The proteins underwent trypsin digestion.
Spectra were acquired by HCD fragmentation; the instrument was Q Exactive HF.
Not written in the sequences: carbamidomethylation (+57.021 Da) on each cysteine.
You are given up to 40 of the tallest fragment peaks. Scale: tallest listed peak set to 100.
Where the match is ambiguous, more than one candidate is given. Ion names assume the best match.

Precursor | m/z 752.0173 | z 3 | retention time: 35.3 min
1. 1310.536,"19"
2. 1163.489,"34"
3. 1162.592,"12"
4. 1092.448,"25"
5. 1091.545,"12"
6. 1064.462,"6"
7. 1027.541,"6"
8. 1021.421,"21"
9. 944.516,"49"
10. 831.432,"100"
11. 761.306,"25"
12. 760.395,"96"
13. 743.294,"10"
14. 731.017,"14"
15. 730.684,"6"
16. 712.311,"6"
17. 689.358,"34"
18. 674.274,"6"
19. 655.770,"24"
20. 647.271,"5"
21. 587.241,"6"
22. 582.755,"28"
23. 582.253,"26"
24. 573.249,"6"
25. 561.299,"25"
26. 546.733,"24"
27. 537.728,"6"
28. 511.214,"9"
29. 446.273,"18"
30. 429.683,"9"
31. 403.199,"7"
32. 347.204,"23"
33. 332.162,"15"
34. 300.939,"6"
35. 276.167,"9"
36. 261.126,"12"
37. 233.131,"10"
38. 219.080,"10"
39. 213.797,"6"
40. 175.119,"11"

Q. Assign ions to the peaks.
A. 175.119 -> y1 +R; 276.167 -> y2 +T; 347.204 -> y3 +A; 446.273 -> y4 +V; 561.299 -> y5 +D; 689.358 -> y6 +Q; 760.395 -> y7 +A; 831.432 -> y8 +A; 944.516 -> y9 +L; 1091.545 -> y10 +M[Oxidation]; 1162.592 -> y11 +A; 587.241 -> b5; 674.274 -> b6 +S; 761.306 -> b7 +S; 429.683 -> b8++ +P; 1021.421 -> b9 +Y; 511.214 -> b9++; 546.733 -> b10++ +A; 1163.489 -> b11 +A; 582.253 -> b11++; 1310.536 -> b12 +M[Oxidation]; 655.770 -> b12++; 712.311 -> b13++ +L; 743.294 -> b7-H2O; 537.728 -> b10-H2O++; 573.249 -> b11-H2O++; 730.684 -> precursor-CH4SO+++; 219.080 -> internal-AM[Oxidation]; 233.131 -> internal-PY-CO; 261.126 -> internal-PY; 332.162 -> internal-PYA; 403.199 -> internal-PYAA; 582.755 -> b11++ 13C; 731.017 -> precursor-CH4SO+++ 13C

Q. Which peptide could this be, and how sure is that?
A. ADRDESSPYAAM[Oxidation]LAAQDVATR (99%)